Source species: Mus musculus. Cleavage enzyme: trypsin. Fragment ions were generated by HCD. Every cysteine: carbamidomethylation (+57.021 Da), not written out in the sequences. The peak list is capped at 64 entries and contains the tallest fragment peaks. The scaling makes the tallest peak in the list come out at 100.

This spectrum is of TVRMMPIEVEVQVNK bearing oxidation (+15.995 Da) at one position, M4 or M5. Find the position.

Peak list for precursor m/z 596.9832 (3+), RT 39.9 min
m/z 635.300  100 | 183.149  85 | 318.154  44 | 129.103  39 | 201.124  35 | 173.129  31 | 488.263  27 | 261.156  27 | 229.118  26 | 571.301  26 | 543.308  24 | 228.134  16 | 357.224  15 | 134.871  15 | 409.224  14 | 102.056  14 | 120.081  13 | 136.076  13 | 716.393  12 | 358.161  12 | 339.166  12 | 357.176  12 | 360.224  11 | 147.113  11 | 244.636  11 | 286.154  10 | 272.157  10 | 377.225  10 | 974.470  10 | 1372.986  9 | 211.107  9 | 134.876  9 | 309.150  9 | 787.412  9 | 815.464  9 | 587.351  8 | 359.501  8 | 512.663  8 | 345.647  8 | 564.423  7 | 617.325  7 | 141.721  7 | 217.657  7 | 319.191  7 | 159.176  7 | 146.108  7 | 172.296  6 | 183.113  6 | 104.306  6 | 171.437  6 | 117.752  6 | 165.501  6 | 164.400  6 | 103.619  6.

Localization to M5 is in line with b4++ at 244.636 and b4 at 488.263; localization to M4 is not. The site is M5: TVRMM[+15.9949]PIEVEVQVNK.

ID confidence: highly likely
Labelled peaks: 102.056 (imm E) | 129.103 (y1-H2O) | 147.113 (y1) | 173.129 (a2) | 183.113 (b2-H2O) | 201.124 (b2) | 211.107 (internal-EV-H2O) | 228.134 (internal-VQ) | 229.118 (internal-EV) | 244.636 (b4++) | 261.156 (y2) | 309.150 (b5-H2O++) | 318.154 (b5++) | 339.166 (internal-EVQ-H2O) | 357.176 (internal-EVQ) | 357.224 (b3) | 358.161 (internal-EVE) | 360.224 (y3) | 488.263 (b4) | 571.301 (b5-CH4SO) | 587.351 (y5) | 635.300 (b5) | 716.393 (y6) | 815.464 (y7) | 974.470 (b8)